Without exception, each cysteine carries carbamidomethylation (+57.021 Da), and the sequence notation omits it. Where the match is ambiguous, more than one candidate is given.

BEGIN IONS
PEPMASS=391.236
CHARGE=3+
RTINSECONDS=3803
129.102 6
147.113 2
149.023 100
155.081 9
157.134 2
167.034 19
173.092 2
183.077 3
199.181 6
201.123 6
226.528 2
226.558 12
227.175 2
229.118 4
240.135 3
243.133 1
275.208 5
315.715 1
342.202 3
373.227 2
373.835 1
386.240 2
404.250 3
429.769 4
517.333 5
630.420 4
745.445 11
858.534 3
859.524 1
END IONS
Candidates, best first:
#1 EAIIDLLEKK [probable]
#2 EAILDLLEKK [outside chance]
Modified residues: none
Explained intensity: 25%
Bonds covered: 7 of 9
Precursor neutral mass: 1170.686 Da
Peak assignments, assuming the first: 745.45: y6 | 129.10: y1-H2O | 275.21: y2 | 517.33: y4 | 630.42: y5 | 429.77: y7++ | 183.08: b2-H2O | 858.53: y7 | 342.20: IID internal | 404.25: y3 | 173.09: a2 | 373.23: y6++ | 147.11: y1 | 386.24: y3-H2O | 315.72: y5++

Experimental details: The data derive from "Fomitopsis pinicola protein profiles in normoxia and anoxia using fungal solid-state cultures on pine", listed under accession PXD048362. Organism of origin: Fomitopsis pinicola. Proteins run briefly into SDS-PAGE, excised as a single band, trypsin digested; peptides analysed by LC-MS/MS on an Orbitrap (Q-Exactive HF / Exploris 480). The digest was prepared with trypsin. Spectra from Orbitrap Exploris 480.